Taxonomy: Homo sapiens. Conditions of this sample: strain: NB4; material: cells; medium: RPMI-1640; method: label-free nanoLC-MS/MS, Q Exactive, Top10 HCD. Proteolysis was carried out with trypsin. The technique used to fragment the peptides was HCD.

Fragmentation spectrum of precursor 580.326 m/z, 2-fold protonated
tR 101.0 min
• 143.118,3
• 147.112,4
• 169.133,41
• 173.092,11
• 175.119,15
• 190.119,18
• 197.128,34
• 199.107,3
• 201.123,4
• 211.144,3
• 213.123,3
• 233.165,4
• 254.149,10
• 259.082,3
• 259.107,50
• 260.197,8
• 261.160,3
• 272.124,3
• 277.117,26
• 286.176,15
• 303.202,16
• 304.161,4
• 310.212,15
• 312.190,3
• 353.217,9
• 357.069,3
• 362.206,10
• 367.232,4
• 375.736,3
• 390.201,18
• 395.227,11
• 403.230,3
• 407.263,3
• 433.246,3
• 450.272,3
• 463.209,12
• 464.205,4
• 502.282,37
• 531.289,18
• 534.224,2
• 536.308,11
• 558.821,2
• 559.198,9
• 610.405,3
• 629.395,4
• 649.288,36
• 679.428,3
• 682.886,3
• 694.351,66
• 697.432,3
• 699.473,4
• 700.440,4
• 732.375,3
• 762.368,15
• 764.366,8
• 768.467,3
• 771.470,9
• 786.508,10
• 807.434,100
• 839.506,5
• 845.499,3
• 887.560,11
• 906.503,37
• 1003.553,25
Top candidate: [+43.0058]-LPVLYQVER
Chance of being right: 99%
Modifications: carbamylation on the N-terminus; Molecular formula: C53H86N14O15; Share of listed intensity explained: 42%; Cleavages seen: 8 of 8; Protein match: Acyl-coenzyme A thioesterase 8 (ACOT8, O14734); Neutral mass: 1158.637 Da; Order not shown by the fragments: none
Peak identities: {"y1": 175.119, "b2": 254.149, "y2": 304.161, "internal PVL": 310.212, "b3": 353.217, "y3": 403.230, "y8++": 502.282, "y4": 531.289, "y5": 694.351, "y6": 807.434, "y7": 906.503, "y8": 1003.553}